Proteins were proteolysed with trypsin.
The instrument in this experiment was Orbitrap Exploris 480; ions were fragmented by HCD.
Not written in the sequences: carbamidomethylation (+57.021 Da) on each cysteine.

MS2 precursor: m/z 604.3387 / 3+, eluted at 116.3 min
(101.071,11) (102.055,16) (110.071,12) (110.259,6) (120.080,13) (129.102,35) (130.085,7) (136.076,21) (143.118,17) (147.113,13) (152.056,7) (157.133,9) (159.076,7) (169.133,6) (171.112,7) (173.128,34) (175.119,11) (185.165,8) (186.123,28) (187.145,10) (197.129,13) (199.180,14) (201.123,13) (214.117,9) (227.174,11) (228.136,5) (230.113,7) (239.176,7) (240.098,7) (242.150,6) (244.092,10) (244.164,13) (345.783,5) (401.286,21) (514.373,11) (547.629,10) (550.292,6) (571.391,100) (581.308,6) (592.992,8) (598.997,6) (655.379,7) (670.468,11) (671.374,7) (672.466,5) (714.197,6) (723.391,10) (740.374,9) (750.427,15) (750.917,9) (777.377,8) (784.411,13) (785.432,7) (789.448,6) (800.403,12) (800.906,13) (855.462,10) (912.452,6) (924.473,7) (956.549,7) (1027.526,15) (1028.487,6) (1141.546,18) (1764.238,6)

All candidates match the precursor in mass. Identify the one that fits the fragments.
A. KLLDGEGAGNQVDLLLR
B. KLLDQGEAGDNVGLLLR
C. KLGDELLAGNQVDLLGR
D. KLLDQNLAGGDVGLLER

(B)
Matched fragment ions of the b and y series: 4 for A, 10 for B, 1 for C and 1 for D.

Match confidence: 99%
Fragment annotation: 101.071 is Q immonium | 102.055 is E immonium | 169.133 is b3-H2O 2+ | 175.119 is y1 | 244.092 is AGD internal | 401.286 is y3 | 514.373 is y4 | 571.391 is y5 | 655.379 is b6 | 670.468 is y6 | 784.411 is b7 | 855.462 is b8 | 956.549 is y9 | 1141.546 is b11